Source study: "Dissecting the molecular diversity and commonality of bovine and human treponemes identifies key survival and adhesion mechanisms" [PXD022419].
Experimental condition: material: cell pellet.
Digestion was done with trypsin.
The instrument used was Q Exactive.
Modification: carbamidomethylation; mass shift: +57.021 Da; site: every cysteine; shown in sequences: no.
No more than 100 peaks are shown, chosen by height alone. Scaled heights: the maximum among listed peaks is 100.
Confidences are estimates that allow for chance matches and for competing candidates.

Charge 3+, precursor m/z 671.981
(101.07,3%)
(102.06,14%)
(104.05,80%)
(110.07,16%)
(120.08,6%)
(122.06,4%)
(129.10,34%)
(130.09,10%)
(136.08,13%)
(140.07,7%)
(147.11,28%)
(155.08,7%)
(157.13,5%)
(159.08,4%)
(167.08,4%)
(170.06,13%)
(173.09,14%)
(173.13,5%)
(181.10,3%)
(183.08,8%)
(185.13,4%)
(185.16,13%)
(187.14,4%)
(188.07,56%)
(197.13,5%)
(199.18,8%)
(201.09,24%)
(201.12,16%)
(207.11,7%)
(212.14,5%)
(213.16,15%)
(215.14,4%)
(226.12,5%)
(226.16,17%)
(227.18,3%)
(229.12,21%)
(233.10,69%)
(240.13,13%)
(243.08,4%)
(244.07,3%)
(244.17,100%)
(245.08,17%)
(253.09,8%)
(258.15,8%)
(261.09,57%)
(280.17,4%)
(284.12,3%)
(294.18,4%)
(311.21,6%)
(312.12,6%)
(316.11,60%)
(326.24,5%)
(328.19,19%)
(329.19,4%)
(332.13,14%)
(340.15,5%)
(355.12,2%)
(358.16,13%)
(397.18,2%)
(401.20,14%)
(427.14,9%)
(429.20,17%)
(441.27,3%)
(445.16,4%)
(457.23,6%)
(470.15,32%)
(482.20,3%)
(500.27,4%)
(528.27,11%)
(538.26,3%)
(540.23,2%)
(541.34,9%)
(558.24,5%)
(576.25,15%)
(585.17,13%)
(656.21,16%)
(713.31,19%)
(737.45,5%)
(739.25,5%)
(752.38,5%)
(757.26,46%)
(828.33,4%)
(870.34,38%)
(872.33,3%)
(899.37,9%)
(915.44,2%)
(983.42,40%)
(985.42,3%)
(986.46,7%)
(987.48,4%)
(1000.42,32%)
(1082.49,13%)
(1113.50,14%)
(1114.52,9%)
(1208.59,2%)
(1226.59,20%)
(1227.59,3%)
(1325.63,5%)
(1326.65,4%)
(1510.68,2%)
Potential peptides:
  MEAEDLVIITADHGCDPK [firm]
Modified residues: only the fixed ones
Formula: C84H136N22O31S2
Theoretical neutral mass: 2012.9183 Da
Bonds covered: 11 of 17
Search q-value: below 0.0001
Protein: Phosphopentomutase (deoB, A0AAE6M909)
Protein positions: 312-329
Stretches of unproven order: M1-E2, E4-V7, G14-D16
Identified fragments: y1 at 147.11 | y2 at 244.17 | y5 at 576.25 | y6 at 713.31 | y7 at 828.33 | y8 at 899.37 | y9 at 1000.42 | y10 at 1113.50 | y11 at 1226.59 | b2 at 261.09 | b3 at 332.13 | y1-H2O at 129.10 | y1-NH3 at 130.09 | y2-H2O at 226.16 | b2-H2O at 243.08 | a2 at 233.10 | AED internal at 316.11 | LVI internal at 326.24 | DLV internal at 328.19 | EDL-H2O internal at 340.15 | HGC internal at 355.12 | EDL internal at 358.16 | ITAD internal at 401.20 | AEDL internal at 429.20 | DLVI internal at 441.27 | EAED internal at 445.16 | EDLV internal at 457.23 | DHGC internal at 470.15 | imm E at 102.06 | imm M at 104.05 | imm H at 110.07 | y11 isotope at 1227.59